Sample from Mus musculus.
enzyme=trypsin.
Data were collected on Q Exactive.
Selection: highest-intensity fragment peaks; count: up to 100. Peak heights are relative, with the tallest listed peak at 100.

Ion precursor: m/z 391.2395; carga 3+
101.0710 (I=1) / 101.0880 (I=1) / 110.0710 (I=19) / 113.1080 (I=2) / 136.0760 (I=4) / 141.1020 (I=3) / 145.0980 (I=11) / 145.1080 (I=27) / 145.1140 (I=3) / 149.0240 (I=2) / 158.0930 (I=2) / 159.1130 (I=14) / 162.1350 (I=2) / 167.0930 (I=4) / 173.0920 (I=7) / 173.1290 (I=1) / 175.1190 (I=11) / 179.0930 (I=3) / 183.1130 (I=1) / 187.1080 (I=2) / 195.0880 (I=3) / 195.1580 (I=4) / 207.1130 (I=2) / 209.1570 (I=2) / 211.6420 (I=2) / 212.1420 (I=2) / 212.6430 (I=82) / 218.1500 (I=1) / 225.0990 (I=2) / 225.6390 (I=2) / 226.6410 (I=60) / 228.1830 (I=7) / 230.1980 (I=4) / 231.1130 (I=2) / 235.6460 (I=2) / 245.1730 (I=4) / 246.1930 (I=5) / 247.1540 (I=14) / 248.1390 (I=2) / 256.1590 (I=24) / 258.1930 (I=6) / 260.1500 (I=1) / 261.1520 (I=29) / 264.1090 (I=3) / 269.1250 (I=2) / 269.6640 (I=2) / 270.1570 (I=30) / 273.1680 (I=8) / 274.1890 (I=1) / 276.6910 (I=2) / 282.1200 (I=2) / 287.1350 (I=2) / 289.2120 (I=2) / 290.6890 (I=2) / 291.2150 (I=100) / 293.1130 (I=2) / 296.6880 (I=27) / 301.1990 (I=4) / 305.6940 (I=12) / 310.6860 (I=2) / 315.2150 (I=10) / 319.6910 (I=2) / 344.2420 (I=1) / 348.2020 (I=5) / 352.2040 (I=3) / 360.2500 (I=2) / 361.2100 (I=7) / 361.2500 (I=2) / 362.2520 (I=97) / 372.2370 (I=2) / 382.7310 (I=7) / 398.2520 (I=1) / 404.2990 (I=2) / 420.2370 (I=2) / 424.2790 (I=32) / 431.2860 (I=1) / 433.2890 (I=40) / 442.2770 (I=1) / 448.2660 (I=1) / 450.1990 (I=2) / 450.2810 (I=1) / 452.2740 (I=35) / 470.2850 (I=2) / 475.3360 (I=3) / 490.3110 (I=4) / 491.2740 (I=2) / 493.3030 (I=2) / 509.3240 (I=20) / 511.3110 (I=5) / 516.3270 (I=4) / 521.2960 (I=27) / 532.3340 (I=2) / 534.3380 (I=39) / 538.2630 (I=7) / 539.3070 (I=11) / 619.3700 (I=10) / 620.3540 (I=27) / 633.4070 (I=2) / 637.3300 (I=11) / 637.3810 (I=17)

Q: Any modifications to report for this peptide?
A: Yes, as follows: an iTRAQ 4-plex tag on the N-terminus and an iTRAQ 4-plex tag on K9.

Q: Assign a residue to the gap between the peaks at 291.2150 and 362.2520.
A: A gap of 71.0370 fits alanine (A), residue mass 71.0371.

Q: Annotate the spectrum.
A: y1 +K(itraq4) (291.2150), y2 +A (362.2520), y3 +A (433.2890), y4 +T (534.3380), y5 +V (633.4070), b1 +(itraq4)-L (258.1930), b2 +G (315.2150), b3 +H (452.2740), b3++ (226.6410), b4 +S (539.3070), b4++ (270.1570), b5++ +V (319.6910), y1-NH3 (274.1890), y2-H2O (344.2420), y4-H2O (516.3270), b4-H2O (521.2960), b4-H2O++ (261.1520), b5-H2O++ (310.6860), b6-H2O++ (361.2100), a1 (230.1980), a3 (424.2790), a4 (511.3110), internal TA-CO (145.0980), internal SV-CO (159.1130), internal GH-CO (167.0930), internal TA (173.0920), internal SV (187.1080), internal GH (195.0880), internal HS (225.0990), internal GHS-H2O (264.1090), internal GHS (282.1200), imm. H (110.0710), cleaved tag (145.1080)

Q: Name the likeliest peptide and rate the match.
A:
1. (itraq4)-LGHSVTAAK(itraq4) - 0.99

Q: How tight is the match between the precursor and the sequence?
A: A theoretical m/z of 391.2394 puts the error at +0.2 ppm.